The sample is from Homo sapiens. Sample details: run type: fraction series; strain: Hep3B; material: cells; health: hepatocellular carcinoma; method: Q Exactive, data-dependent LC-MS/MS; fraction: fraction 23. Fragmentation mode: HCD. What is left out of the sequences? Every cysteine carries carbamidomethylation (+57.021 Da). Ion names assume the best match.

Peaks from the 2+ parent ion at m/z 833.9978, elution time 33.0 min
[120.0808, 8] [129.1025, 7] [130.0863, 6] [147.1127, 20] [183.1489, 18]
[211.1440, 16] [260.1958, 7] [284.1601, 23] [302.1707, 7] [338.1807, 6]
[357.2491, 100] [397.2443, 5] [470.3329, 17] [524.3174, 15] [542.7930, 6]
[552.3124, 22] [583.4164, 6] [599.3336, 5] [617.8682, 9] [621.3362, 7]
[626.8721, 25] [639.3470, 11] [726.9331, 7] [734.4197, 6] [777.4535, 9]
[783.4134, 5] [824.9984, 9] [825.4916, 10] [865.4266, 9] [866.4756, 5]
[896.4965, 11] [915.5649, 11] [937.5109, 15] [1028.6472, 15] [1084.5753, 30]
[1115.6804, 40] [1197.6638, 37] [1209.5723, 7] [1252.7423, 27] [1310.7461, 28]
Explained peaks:
y1 +K 147.11
y2 +I 260.20
y3 +P 357.25
y4 +L 470.33
y5 +L 583.42
y8 +NAF 915.56
y9 +L 1028.65
y10 +S 1115.68
y11 +H 1252.74
y11++ 626.87
y13++ +SL 726.93
y14++ +T 777.45
b3 +ITS 302.17
b5 +LH 552.31
b6 +S 639.35
b8 +LN 866.48
b9 +A 937.51
b10 +F 1084.58
b10++ 542.79
b11 +L 1197.66
b11++ 599.33
b12 +L 1310.75
y1-H2O 129.10
y1-NH3 130.09
y11-H2O++ 617.87
b3-H2O 284.16
b4-H2O 397.24
b6-H2O 621.34
b7-H2O 734.42
a5 524.32
parent-H2O++ 825.00
parent-NH3++ 825.49
int LP-CO 183.15
int LP 211.14
int SLH 338.18
F immonium 120.08
Peptide matches: {"ITSLHSLNAFLLPIK": "99%"}
Modified residues: none; Elemental formula: C79H131N19O20; Monoisotopic mass: 1665.9818 Da; Matched intensity: 95%; Backbone bonds with an ion: 14 of 14; Protein's organism: Homo sapiens